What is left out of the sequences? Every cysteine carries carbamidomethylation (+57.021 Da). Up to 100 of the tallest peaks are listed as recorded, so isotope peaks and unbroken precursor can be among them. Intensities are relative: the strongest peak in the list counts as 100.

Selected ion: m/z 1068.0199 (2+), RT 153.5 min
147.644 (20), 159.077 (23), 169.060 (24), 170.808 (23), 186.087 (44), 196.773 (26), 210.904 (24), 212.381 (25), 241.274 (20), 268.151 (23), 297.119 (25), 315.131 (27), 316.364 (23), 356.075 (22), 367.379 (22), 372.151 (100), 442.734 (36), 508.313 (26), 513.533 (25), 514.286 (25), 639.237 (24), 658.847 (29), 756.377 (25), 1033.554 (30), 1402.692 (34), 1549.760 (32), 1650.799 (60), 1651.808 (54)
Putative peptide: DAQGITFEEVENFFTFLK, highly likely, 90%
Formula: C100H143N21O31
Error: -0.3 ppm
Bond coverage: 6 of 17
Peak labels:
159.08: a2
169.06: b2-H2O
186.09: internal QG
297.12: b3-H2O
315.13: b3
372.15: b4
508.31: y4
1402.69: y11
1549.76: y12
1650.80: y13
1651.81: y13 iso1

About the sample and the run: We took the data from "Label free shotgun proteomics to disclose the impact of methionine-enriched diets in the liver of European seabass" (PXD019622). The sample was sourced from Dicentrarchus labrax. European seabass juveniles were fed plant-based diets with four dietary methionine levels (0.77%, 1%, 1.36% and 1.66% w/w; 1% is the reference diet) for 85 days in triplicate tanks. Liver proteomes of three fish per tank (nine per diet) were compared by label-free shotgun proteomics to assess the hepatic response to methionine supplementation. Proteins were subjected to digestion with trypsin. Instrument used: Q Exactive.